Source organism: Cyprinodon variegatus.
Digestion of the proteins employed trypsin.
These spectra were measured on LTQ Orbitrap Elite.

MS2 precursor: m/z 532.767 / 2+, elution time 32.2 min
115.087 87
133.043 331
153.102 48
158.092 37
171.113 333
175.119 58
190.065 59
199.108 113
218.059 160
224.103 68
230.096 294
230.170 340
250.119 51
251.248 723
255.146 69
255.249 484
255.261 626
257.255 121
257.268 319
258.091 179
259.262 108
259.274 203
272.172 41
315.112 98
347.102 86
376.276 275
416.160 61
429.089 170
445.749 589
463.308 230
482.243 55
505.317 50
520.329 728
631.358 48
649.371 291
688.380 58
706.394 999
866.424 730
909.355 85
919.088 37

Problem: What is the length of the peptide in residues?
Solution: 8 residues.

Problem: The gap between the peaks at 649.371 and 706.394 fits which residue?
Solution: For a gap of 57.023, the match is glycine (G), with residue mass 57.021.

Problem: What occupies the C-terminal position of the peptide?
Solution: Lysine (K)

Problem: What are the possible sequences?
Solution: TPC(cam)GEGSK(tmt)
Confidence: confident

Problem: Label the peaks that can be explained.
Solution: 133.043 imm C(cam); 171.113 a2; 190.065 int. C(cam)G-CO; 199.108 b2; 218.059 int. C(cam)G; 230.096 int. PC(cam)-CO; 230.170 cleaved tag; 258.091 int. PC(cam); 315.112 int. PC(cam)G; 347.102 int. C(cam)GE; 376.276 y1; 416.160 b4; 463.308 y2; 482.243 y7++; 520.329 y3; 631.358 y4-H2O; 649.371 y4; 688.380 y5-H2O; 706.394 y5; 866.424 y6